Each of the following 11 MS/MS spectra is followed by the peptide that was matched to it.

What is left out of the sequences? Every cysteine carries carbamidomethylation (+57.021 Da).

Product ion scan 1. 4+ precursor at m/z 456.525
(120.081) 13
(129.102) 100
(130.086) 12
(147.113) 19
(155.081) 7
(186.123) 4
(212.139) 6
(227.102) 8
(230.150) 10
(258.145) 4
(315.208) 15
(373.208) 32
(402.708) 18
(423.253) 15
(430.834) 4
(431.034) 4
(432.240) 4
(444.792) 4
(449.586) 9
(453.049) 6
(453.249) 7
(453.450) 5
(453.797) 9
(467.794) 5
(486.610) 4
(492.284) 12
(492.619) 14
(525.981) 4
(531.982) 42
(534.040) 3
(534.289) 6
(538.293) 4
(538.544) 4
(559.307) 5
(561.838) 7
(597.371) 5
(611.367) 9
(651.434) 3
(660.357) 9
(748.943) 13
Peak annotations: y(1)+ +K = 147.11, y(3)+ +PE = 373.21, y(5)+ +SV = 559.31, y(6)+ +T = 660.36, y(14)++ = 748.94, y(15)+++ +P = 531.98, b(2)+ +TK = 230.15, y(1)-H2O+ = 129.10, y(1)-NH3+ = 130.09, y(2)-H2O+ = 258.15, b(2)-H2O+ = 212.14, internal PGVIRK = 651.43
Peptide call: TKPGVIRKPSVTSVPEK
Estimated probability: 90%

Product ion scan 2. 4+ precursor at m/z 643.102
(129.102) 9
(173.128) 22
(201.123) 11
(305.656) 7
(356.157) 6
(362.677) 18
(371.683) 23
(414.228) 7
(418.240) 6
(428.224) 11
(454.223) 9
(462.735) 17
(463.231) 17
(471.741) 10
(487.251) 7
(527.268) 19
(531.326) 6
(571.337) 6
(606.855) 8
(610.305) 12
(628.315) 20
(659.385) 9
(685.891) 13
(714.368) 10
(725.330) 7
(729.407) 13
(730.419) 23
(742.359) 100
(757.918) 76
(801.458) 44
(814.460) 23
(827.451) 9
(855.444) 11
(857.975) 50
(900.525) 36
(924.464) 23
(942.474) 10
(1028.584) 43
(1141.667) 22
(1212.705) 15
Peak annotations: y(3)+ +RDK = 418.24, y(4)+ +L = 531.33, y(5)+ +Q = 659.39, y(6)+ +A = 730.42, y(7)+ +A = 801.46, y(8)+ +V = 900.53, y(9)+ +Q = 1028.58, y(10)+ +L = 1141.67, y(10)++ = 571.34, y(11)+ +A = 1212.71, y(11)++ = 606.86, y(13)++ +SA = 685.89, y(14)++ +S = 729.41, y(15)++ +G = 757.92, y(16)++ +L = 814.46, y(17)++ +S = 857.98, b(6)+ = 527.27, b(7)+ +T = 628.32, b(8)+ +N = 742.36, b(8)++ = 371.68, b(9)+ +I = 855.44, b(9)++ = 428.22, b(10)+ +S = 942.47, b(10)++ = 471.74, y(1)-H2O+ = 129.10, b(7)-H2O+ = 610.31, b(7)-H2O++ = 305.66, b(8)-NH3+ = 725.33, b(8)-H2O++ = 362.68, b(10)-H2O+ = 924.46, b(10)-H2O++ = 462.74, b(10)-NH3++ = 463.23, a(8)+ = 714.37, a(9)+ = 827.45, internal IS-CO = 173.13, internal IS = 201.12
Peptide call: QRGGGATNISLGSSAALQVAAQLRDK
Estimated probability: 95%

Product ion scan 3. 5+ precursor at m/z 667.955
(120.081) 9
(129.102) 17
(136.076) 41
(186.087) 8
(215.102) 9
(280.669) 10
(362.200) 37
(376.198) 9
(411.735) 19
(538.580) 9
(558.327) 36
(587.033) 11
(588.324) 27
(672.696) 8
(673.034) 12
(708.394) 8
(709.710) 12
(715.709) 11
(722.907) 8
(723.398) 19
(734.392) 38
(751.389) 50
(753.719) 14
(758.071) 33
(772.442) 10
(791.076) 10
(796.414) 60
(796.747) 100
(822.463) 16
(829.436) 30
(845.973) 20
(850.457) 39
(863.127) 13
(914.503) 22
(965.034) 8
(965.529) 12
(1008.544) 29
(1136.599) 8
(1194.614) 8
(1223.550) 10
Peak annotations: y(10)++ = 558.33, y(13)++ +TID = 722.91, y(14)++ +V = 772.44, y(15)++ +F = 845.97, y(16)++ +H = 914.50, y(17)++ +T = 965.03, y(18)++ +S = 1008.54, y(18)+++ = 672.70, y(20)+++ +GQ = 734.39, y(21)++ +A = 1136.60, y(21)+++ = 758.07, y(22)+++ +D = 796.41, y(23)+++ +V = 829.44, b(5)+ = 588.32, b(6)+ +Y = 751.39, b(6)++ = 376.20, b(7)+ +V = 850.46, y(1)-H2O+ = 129.10, a(6)+ = 723.40, a(7)+ = 822.46, internal GQ = 186.09, internal VD = 215.10, imm. F = 120.08, imm. Y = 136.08, y(18)+++ isotope = 673.03, y(22)+++ isotope = 796.75, y(17)++ isotope = 965.53
Peptide call: GNRFIYVVDAGQSTHFVTIDACARRAGILK
Estimated probability: 90%

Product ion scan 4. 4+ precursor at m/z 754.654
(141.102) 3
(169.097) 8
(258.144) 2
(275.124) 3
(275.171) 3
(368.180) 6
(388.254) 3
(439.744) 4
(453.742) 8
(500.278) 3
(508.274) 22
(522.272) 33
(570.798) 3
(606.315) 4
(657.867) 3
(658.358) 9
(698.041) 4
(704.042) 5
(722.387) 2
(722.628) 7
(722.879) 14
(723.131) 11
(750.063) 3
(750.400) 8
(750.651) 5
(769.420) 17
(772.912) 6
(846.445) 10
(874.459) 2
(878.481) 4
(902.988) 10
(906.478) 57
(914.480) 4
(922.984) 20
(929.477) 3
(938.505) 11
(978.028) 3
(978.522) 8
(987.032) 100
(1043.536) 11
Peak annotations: y(11)++ = 657.87, y(12)++ +E = 722.39, y(13)++ +T = 772.91, y(14)++ +F = 846.45, y(15)++ +L = 902.99, y(16)++ +A = 938.51, y(17)++ +P = 987.03, y(17)+++ = 658.36, y(18)+++ +H = 704.04, b(7)+ = 769.42, b(8)+ +H = 906.48, b(8)++ = 453.74, b(9)+ +H = 1043.54, b(9)++ = 522.27, b(10)++ +P = 570.80, b(11)++ +A = 606.32, y(2)-H2O+ = 258.14, y(17)-H2O++ = 978.03, y(17)-NH3++ = 978.52, a(8)+ = 878.48, prec-NH3++++ = 750.40, internal PA-CO = 141.10, internal PA = 169.10, internal HH = 275.12, prec-NH3++++ isotope = 750.65
Peptide call: VIRSPSEHHPALFTEAVWTTRPAREK
Estimated probability: 90%

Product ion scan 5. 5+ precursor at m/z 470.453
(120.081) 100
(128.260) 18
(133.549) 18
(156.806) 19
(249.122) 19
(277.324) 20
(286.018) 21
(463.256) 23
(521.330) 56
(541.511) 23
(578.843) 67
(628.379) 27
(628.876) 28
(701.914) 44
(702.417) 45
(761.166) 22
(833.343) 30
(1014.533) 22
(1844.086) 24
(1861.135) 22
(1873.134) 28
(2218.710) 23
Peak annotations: y(9)++ = 521.33, y(10)++ +D = 578.84, y(11)++ +V = 628.38, y(12)++ +F = 701.91, b(7)+ = 833.34, imm. F = 120.08, y(11)++ isotope = 628.88, y(12)++ isotope = 702.42
Peptide call: ARM[Oxidation]EVDDLFVDLADGRRLLK
Estimated probability: 90%

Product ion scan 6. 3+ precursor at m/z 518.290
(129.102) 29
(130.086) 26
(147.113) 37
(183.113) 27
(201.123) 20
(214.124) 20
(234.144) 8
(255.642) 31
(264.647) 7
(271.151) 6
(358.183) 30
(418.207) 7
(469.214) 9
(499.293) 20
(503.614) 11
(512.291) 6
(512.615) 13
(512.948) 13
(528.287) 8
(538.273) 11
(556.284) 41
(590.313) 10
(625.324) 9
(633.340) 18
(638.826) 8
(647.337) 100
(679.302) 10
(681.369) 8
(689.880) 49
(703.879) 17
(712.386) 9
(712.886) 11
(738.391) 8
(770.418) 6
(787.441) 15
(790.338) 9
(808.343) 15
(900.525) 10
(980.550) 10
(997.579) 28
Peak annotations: y(1)+ +K = 147.11, y(6)+ = 787.44, y(7)+ +I = 900.53, y(8)+ +P = 997.58, y(8)++ = 499.29, b(2)+ +RN = 271.15, b(3)+ +S = 358.18, b(5)+ +PT = 556.28, b(10)++ = 590.31, b(11)++ +N = 647.34, b(12)++ +I = 703.88, y(1)-H2O+ = 129.10, y(1)-NH3+ = 130.09, y(6)-NH3+ = 770.42, y(8)-NH3+ = 980.55, y(11)-NH3++ = 633.34, y(12)-H2O++ = 689.88, b(5)-H2O+ = 538.27, b(11)-NH3++ = 638.83, a(5)+ = 528.29, prec-H2O+++ = 512.29, prec-NH3+++ = 512.62, internal PIERQN = 738.39, prec-NH3+++ isotope = 512.95
Peptide call: RNSPTPIERQNIK
Estimated probability: 99%

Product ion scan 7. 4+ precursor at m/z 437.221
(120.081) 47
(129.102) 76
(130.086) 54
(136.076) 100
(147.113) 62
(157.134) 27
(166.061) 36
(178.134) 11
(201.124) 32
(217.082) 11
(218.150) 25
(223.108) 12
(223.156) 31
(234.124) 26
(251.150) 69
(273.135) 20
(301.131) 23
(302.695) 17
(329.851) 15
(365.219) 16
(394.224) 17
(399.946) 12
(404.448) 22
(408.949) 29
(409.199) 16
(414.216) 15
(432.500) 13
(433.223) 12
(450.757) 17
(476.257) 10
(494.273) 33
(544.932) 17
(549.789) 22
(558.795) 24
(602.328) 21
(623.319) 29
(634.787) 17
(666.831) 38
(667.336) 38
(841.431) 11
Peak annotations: y(1)+ +K = 147.11, y(2)+ +A = 218.15, y(3)+ +F = 365.22, y(7)++ = 450.76, y(8)++ +S = 494.27, y(8)+++ = 329.85, y(9)++ +E = 558.80, y(10)++ +E = 623.32, y(11)++ +S = 666.83, y(13)+++ +HY = 544.93, y(13)++++ = 408.95, b(2)+ +LH = 251.15, b(3)+ +Y = 414.22, b(10)++ = 634.79, y(1)-H2O+ = 129.10, y(1)-NH3+ = 130.09, y(2)-NH3+ = 201.12, y(9)-H2O++ = 549.79, a(2)+ = 223.16, internal SE = 217.08, internal HY-CO = 273.14, internal HY = 301.13, imm. F = 120.08, imm. Y = 136.08, y(13)++++ isotope = 409.20, y(11)++ isotope = 667.34
Peptide call: LHYSEESHRELFAK
Estimated probability: 99%

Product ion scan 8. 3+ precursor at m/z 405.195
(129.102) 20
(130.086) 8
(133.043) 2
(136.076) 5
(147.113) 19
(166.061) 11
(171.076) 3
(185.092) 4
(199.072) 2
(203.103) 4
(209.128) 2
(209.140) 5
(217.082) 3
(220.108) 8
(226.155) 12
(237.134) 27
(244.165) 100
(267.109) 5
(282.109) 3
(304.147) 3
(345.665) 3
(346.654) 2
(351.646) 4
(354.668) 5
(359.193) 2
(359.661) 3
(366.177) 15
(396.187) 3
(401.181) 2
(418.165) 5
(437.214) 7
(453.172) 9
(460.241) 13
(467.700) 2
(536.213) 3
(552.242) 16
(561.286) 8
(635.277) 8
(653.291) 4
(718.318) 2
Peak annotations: y(1)+ +K = 147.11, y(2)+ +P = 244.17, y(3)+ +D = 359.19, y(4)+ +T = 460.24, y(5)+ +T = 561.29, b(2)+ +VH = 237.13, b(3)+ +E = 366.18, b(4)+ +A = 437.21, b(5)+ +D = 552.24, b(6)+ +T = 653.29, y(1)-H2O+ = 129.10, y(1)-NH3+ = 130.09, y(2)-H2O+ = 226.16, b(6)-H2O+ = 635.28, a(2)+ = 209.14, internal TT-H2O = 185.09, internal DT-H2O = 199.07, internal TT = 203.10, internal DT = 217.08, internal HE = 267.11, internal HEAD = 453.17
Peptide call: VHEADTTTDPK
Estimated probability: 99%

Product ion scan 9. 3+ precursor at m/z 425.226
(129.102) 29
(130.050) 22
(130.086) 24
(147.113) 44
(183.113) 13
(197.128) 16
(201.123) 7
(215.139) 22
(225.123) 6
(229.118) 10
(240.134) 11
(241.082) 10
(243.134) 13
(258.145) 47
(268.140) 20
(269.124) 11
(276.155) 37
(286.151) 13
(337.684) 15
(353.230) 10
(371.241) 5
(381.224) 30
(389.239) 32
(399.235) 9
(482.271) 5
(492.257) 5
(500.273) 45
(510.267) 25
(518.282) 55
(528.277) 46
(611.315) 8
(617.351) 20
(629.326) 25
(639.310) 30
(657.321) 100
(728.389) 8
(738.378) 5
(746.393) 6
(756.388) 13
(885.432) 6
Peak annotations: y(1)+ +K = 147.11, y(2)+ +E = 276.16, y(3)+ +I = 389.24, y(4)+ +E = 518.28, y(5)+ +V = 617.35, y(6)+ +E = 746.39, b(2)+ +ER = 286.15, b(3)+ +L = 399.24, b(4)+ +E = 528.28, b(5)+ +E = 657.32, b(6)+ +V = 756.39, b(7)+ +E = 885.43, y(1)-H2O+ = 129.10, y(1)-NH3+ = 130.09, y(2)-H2O+ = 258.15, y(4)-H2O+ = 500.27, y(6)-H2O+ = 728.39, b(2)-H2O+ = 268.14, b(2)-NH3+ = 269.12, b(3)-H2O+ = 381.22, b(4)-H2O+ = 510.27, b(5)-H2O+ = 639.31, b(6)-H2O+ = 738.38, a(3)+ = 371.24, a(5)+ = 629.33, internal EV-CO = 201.12, internal LE-CO = 215.14, internal LE-H2O = 225.12, internal EV = 229.12, internal LE = 243.13
Peptide call: ERLEEVEIEK
Estimated probability: 99%

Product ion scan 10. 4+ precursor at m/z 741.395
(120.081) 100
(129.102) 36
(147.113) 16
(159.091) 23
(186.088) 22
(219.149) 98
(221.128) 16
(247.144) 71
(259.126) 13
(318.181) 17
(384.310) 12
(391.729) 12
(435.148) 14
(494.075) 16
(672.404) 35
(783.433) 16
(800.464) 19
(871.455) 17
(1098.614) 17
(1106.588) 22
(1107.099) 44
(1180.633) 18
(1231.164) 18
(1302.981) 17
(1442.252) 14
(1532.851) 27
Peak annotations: y(1)+ +K = 147.11, y(6)+ = 672.40, y(7)+ +Q = 800.46, y(10)+ +ANL = 1098.61, y(14)+ = 1532.85, y(20)++ = 1106.59, b(2)+ +VF = 247.14, b(3)+ +A = 318.18, y(1)-H2O+ = 129.10, y(7)-NH3+ = 783.43, a(2)+ = 219.15, internal GQ = 186.09, imm. F = 120.08, y(20)++ isotope = 1107.10
Peptide call: VFAGQTFSDLNIHPHTVANLQQNLGLK
Estimated probability: 90%

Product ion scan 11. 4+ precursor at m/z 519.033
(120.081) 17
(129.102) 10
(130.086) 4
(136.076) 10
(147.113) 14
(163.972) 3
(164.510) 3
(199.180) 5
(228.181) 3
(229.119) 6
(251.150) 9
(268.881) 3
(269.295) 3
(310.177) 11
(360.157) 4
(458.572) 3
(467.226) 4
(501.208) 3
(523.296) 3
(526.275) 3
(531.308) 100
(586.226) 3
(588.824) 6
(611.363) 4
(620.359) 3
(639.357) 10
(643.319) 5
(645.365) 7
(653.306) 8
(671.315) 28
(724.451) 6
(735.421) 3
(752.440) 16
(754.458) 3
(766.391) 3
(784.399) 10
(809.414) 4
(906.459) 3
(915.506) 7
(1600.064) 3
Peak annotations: y(1)+ +K = 147.11, y(2)+ +Y = 310.18, y(9)++ = 531.31, y(10)++ +D = 588.82, y(11)++ +I = 645.37, b(2)+ +IH = 251.15, b(4)+ +TD = 467.23, b(6)+ +FG = 671.32, b(7)+ +I = 784.40, y(1)-H2O+ = 129.10, y(1)-NH3+ = 130.09, b(6)-H2O+ = 653.31, b(7)-H2O+ = 766.39, a(6)+ = 643.32, internal ID = 229.12, internal HTDF = 501.21, internal PRSGQ = 526.28, internal PRSGQI = 639.36, imm. F = 120.08, imm. Y = 136.08
Peptide call: IHTDFGIIDPRSGQILYK
Estimated probability: 90%

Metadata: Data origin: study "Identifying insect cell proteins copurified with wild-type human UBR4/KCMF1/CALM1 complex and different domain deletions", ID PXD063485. The origin of the sample is Trichoplusia ni. Sample conditions: strain: High Five cells; material: purified recombinant human UBR4/KCMF1/CALM1 complex with copurified insect proteins; extract: HisTrap affinity and size-exclusion purification. Protein digestion was performed with trypsin. The mass spectrometer used was Orbitrap Exploris 480, with HCD as the fragmentation method.